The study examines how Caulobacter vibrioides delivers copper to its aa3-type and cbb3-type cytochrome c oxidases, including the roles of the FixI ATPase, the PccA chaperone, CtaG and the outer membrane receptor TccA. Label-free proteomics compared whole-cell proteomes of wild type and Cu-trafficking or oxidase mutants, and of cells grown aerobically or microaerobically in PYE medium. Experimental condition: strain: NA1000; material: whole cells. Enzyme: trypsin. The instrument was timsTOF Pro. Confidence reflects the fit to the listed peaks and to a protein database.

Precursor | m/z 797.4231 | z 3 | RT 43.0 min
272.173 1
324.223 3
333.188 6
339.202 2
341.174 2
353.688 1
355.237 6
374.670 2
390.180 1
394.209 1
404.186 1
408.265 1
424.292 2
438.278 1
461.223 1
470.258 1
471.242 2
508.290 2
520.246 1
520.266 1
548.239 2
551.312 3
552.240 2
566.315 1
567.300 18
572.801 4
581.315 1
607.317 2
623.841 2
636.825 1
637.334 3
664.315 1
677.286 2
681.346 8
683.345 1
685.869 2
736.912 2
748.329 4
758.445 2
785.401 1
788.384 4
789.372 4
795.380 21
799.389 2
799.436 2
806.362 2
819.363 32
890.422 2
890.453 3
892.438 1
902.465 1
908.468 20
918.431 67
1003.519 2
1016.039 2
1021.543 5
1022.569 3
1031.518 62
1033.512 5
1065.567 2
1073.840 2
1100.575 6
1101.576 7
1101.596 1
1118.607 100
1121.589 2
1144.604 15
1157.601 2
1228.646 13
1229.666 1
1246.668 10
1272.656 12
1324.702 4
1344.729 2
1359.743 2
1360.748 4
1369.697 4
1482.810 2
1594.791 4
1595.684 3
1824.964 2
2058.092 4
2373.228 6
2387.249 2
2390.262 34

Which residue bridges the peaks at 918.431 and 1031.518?
The gap is 113.087, which matches leucine or isoleucine (L/I), residue mass 113.084.

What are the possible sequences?
DRFEEAAVLLQPLLNNPHASR
ID confidence: confident
Competing matches: none close

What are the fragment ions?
{"y3": 333.19, "internal-LQP": 339.20, "y6 2+": 341.17, "internal-LLQ": 355.24, "b6 2+": 374.67, "b4": 548.24, "y5": 567.30, "b10 2+": 572.80, "y11 2+": 623.84, "b11 2+": 636.83, "y6-NH3": 664.32, "b5": 677.29, "y6": 681.35, "y13 2+": 736.91, "b6": 748.33, "y7": 795.38, "b7": 819.36, "y8-H2O": 890.45, "y8": 908.47, "b8": 918.43, "a9": 1003.52, "y9": 1021.54, "b9": 1031.52, "y10-H2O": 1100.58, "y10-NH3": 1101.58, "y10": 1118.61, "b10": 1144.60, "y11-H2O": 1228.65, "y11": 1246.67, "b11": 1272.66, "y12": 1359.74, "b12": 1369.70, "b13": 1482.81, "b18": 2058.09, "p": 2390.26}